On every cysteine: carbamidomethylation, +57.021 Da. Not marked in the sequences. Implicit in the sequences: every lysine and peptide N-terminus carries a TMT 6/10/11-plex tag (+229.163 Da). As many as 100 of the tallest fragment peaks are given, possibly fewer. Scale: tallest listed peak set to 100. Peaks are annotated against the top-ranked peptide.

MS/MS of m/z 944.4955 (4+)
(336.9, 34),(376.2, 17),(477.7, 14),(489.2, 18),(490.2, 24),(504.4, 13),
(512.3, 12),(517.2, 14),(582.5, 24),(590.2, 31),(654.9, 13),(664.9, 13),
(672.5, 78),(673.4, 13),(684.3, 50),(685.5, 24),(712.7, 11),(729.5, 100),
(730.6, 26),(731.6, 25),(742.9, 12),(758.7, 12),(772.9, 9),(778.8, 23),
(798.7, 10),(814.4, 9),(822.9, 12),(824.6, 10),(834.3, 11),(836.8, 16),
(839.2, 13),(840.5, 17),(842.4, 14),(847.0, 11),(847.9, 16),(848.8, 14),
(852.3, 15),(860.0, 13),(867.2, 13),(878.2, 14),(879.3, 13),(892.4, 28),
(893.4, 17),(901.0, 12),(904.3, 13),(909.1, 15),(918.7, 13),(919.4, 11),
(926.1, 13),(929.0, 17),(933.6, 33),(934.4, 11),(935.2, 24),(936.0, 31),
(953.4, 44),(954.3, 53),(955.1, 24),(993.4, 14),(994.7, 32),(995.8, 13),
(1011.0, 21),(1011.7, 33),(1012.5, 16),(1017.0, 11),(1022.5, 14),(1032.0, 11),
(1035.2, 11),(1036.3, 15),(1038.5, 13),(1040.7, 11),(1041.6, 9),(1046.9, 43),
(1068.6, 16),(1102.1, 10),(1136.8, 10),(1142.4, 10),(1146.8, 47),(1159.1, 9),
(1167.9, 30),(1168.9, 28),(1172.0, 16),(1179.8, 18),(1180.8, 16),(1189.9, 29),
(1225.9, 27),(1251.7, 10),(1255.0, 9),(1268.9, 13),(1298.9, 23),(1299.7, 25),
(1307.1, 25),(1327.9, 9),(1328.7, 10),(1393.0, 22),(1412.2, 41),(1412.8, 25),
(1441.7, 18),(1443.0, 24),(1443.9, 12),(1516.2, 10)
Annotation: 376.2: y1, 504.4: y2, 672.5: y4, 336.9: y4^2, 729.5: y5, 892.4: y6, 993.4: y7, 1179.8: y8, 590.2: y8^2, 1167.9: y21^2, 1412.2: y25^2, 512.3: b3, 684.3: b5, 852.3: b7, 953.4: b8, 1441.7: b12, 954.3: b18^2, 1011.0: b19^2, 1046.9: b20^2, 1298.9: b25^2, 834.3: b7-18, 673.4: y4 M+1, 730.6: y5 M+1, 893.4: y6 M+1, 1180.8: y8 M+1
Match: NPAGDPATPLYDPGVAAALAQASFAWTYGPAQK, almost certain, 99%
Elemental formula: C168[13C]8H262N40[15N]2O50; Protein match: Multidrug resistance-associated protein (PAPYR_4396, A0ABQ8UQM7); Position in protein: 408-440; Species: Paratrimastix pyriformis; Peptide ends: one end was not made by the enzyme; Stretches of unproven order: N1-A3, G4-D5, P6-A7, P9-D12, P13-A18, Q21-A25, P30-A31

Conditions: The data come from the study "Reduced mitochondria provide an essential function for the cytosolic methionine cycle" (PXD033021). Sample source (organism): Paratrimastix pyriformis. Protease used: trypsin. Acquisition details: instrument Orbitrap Fusion, fragmentation CID. Fragment tolerance: 0.5 m/z.